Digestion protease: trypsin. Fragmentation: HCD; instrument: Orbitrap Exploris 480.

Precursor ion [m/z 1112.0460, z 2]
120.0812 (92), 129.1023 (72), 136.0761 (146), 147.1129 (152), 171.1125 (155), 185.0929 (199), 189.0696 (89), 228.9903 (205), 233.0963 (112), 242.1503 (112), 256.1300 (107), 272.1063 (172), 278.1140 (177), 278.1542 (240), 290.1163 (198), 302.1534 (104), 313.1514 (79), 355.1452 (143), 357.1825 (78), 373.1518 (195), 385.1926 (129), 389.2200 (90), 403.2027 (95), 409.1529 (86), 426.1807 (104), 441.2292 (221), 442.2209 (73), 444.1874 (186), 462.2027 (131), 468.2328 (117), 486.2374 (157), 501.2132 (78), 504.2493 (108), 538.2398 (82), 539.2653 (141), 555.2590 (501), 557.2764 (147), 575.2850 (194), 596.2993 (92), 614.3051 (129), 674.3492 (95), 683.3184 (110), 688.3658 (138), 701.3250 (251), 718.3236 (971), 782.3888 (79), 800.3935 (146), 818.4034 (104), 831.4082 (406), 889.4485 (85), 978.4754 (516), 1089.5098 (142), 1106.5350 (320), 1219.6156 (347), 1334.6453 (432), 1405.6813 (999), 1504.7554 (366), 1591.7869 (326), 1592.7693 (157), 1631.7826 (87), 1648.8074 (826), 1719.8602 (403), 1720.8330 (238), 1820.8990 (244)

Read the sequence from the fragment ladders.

With a charge of 2+, the precursor at m/z 1112.0460 amounts to 2222.077 Da as a neutral molecule.

Series: y; read from: C-terminus; start: water plus a proton (19.018):
y1 147.1129: +128.0951 = K
y2 278.1542: +131.0413 = M
y4 555.2590: +277.1048 = tentatively N + Y, order unknown
y5 718.3236: +163.0646 = Y
y6 831.4082: +113.0846 = L/I
y7 978.4754: +147.0672 = F
y8 1106.5350: +128.0596 = Q
y9 1219.6156: +113.0806 = L/I
y10 1334.6453: +115.0297 = D
y11 1405.6813: +71.0360 = A
y12 1504.7554: +99.0741 = V
y13 1591.7869: +87.0315 = S
y14 1648.8074: +57.0205 = G
y15 1719.8602: +71.0528 = A
y16 1820.8990: +101.0388 = T
Remainder from the last y ion to MH+: 402.19 = a stretch of undetermined residues

b ions in order from the N-terminus, measured from a proton (1.007):
b2 171.1125: +170.1052 = tentatively A + V, or G + L/I, order unknown
b3 302.1534: +131.0409 = M
b4 403.2027: +101.0493 = T
b5 504.2493: +101.0466 = T
b6 575.2850: +71.0357 = A
b? 818.4034: +243.1184 = tentatively D + K, or G + W, or R + S, order unknown
b? 889.4485: +71.0451 = A

Reading, N- to C-terminus: [170.1052]MTTAGSVADLQFLY[277.1048]MK (unresolved stretches are given as masses). L is written for L/I.

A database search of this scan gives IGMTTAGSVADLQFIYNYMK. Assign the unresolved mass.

170.1052 = IG (calculated 170.106)
277.1048 = NY (calculated 277.106)
Peptide mass: 2222.075 Da (calculated).

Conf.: very strong
Peaks accounted for:
m/z 120.0812: F immonium
m/z 129.1023: y1-18
m/z 136.0761: Y immonium
m/z 147.1129: y1
m/z 171.1125: b2
m/z 189.0696: GM internal
m/z 233.0963: MT internal
m/z 242.1503: LQ internal
m/z 272.1063: GMT-18 internal
m/z 278.1140: YN internal
m/z 278.1542: y2
m/z 290.1163: GMT internal
m/z 302.1534: b3
m/z 385.1926: b4-18
m/z 389.2200: LQF internal
m/z 403.2027: b4
m/z 409.1529: NYM internal
m/z 486.2374: b5-18
m/z 504.2493: b5
m/z 538.2398: y4-17
m/z 555.2590: y4
m/z 557.2764: b6-18
m/z 575.2850: b6
m/z 614.3051: b7-18
m/z 701.3250: b8-18
m/z 718.3236: y5
m/z 800.3935: b9-18
m/z 818.4034: b9
m/z 831.4082: y6
m/z 889.4485: b10
m/z 978.4754: y7
m/z 1089.5098: y8-17
m/z 1106.5350: y8
m/z 1219.6156: y9
m/z 1334.6453: y10
m/z 1405.6813: y11
m/z 1504.7554: y12
m/z 1591.7869: y13
m/z 1631.7826: y14-17
m/z 1648.8074: y14
m/z 1719.8602: y15
m/z 1820.8990: y16